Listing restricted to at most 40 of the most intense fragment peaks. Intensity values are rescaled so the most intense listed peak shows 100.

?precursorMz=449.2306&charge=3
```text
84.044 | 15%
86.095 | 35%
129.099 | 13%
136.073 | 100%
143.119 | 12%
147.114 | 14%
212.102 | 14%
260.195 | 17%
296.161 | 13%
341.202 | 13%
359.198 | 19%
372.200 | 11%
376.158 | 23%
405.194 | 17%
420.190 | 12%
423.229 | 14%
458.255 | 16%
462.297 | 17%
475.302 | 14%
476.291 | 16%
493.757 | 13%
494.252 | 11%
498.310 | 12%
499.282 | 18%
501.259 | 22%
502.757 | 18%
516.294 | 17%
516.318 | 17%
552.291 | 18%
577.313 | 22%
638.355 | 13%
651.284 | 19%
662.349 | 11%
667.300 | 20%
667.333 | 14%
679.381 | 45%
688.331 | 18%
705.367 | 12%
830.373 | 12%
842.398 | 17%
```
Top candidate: KYPDYYQQIK (90%)
Formula: C64H92N14O18 | Theoretical neutral mass: 1344.6714 Da | Precursor error: -1.1 ppm | Bonds covered: 4 of 9 | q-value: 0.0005 | Protein match: Protein polybromo-1 (PBRM1, Q86U86) | Protein positions: 416-425 | Species: Homo sapiens | Precursor neutral mass: 1344.670 Da | Order not shown by the fragments: K1-Y5
Fragment annotation:
```text
84.044 | 15% <immonium Q-NH3>
86.095 | 35% <immonium L/I>
129.099 | 13% <n/a>
136.073 | 100% <n/a>
143.119 | 12% <n/a>
147.114 | 14% <y1>
212.102 | 14% <n/a>
260.195 | 17% <y2>
296.161 | 13% <n/a>
341.202 | 13% <n/a>
359.198 | 19% <n/a>
372.200 | 11% <n/a>
376.158 | 23% <n/a>
405.194 | 17% <n/a>
420.190 | 12% <internal YQQ>
423.229 | 14% <n/a>
458.255 | 16% <n/a>
462.297 | 17% <n/a>
475.302 | 14% <n/a>
476.291 | 16% <n/a>
493.757 | 13% <n/a>
494.252 | 11% <n/a>
498.310 | 12% <n/a>
499.282 | 18% <y4-NH3>
501.259 | 22% <n/a>
502.757 | 18% <n/a>
516.294 | 17% <n/a>
516.318 | 17% <y4>
552.291 | 18% <n/a>
577.313 | 22% <n/a>
638.355 | 13% <n/a>
651.284 | 19% <n/a>
662.349 | 11% <y5-NH3>
667.300 | 20% <b5>
667.333 | 14% <n/a>
679.381 | 45% <y5>
688.331 | 18% <n/a>
705.367 | 12% <n/a>
830.373 | 12% <b6>
842.398 | 17% <n/a>
```

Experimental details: Biological source: Homo sapiens. Experimental condition: material: induced pluripotent stem cells; strain: 32R1-P32. The digest was prepared with trypsin. MS used: TripleTOF 5600.